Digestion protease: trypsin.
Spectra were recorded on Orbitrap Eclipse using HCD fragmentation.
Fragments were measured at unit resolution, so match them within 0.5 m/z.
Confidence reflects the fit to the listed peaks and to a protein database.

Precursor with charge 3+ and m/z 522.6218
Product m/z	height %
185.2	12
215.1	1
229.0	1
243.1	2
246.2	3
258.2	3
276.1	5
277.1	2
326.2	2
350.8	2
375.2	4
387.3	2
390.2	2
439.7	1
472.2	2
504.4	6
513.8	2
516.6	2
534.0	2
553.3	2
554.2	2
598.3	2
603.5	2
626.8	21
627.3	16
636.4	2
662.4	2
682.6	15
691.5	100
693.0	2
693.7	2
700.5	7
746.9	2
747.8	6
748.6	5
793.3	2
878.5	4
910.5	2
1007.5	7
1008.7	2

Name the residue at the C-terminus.
That is lysine (K).

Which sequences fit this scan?
ALEGERPLPVEVEK [0.99]

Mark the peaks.
185.2,b2
258.2,y2-H2O
276.1,y2
375.2,y3
504.4,y4
626.8,y11++
682.6,y12-H2O++ or y6-H2O
691.5,y12++
700.5,y6
747.8,y13++
910.5,y8